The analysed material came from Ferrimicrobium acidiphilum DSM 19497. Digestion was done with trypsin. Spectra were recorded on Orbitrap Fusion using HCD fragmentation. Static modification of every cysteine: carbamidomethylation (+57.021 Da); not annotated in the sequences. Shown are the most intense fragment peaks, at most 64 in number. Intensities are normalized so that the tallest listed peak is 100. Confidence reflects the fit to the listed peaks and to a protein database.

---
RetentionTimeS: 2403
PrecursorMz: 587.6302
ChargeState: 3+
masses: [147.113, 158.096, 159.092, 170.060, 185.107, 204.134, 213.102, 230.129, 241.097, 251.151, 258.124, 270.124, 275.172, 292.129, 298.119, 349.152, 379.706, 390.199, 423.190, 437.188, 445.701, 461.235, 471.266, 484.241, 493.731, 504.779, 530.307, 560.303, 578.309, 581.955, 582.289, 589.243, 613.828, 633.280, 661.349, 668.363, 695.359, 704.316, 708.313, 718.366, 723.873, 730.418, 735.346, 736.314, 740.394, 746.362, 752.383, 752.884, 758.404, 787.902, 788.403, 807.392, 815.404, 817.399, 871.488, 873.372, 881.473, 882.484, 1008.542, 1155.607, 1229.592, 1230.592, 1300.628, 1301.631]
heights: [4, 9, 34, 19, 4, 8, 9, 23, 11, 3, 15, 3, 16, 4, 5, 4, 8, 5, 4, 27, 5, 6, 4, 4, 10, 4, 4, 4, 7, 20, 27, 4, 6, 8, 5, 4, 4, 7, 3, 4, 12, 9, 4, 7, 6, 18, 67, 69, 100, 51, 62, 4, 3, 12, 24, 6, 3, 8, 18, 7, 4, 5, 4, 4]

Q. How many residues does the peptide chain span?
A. Residue count: 17.

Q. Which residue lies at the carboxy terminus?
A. It is lysine (K).

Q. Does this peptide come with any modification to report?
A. No modification to report.

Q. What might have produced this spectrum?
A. WAGGYAFHLPTVADAGK
Chance of being right: 0.99

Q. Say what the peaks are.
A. {"y1": 147.113, "imm(W)": 159.092, "y2": 204.134, "a2": 230.129, "HL internal": 251.151, "b2": 258.124, "y3": 275.172, "GYA internal": 292.129, "AGGY internal": 349.152, "y8++": 379.706, "y4": 390.199, "b8++": 445.701, "y5": 461.235, "PTVAD internal": 484.241, "y10++": 504.779, "y6": 560.303, "y11++": 578.309, "parent-NH3+++": 581.955, "parent-NH3+++ isotope": 582.289, "y12++": 613.828, "y7": 661.349, "y13++": 695.359, "y14++": 723.873, "y8-H2O": 740.394, "y15++": 752.383, "y15++ isotope": 752.884, "y8": 758.404, "y16++": 787.902, "y16++ isotope": 788.403, "y9": 871.488, "y10": 1008.542, "y11": 1155.607}

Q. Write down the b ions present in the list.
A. b2 and b8.

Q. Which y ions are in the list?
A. y1, y2, y3, y4, y5, y6, y7, y8, y9, y10, y11, y12, y13, y14, y15 and y16.

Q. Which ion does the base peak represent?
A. The ion y8 gives the peak at m/z 758.404; it corresponds to the last 8 residues (PTVADAGK), charge 1+.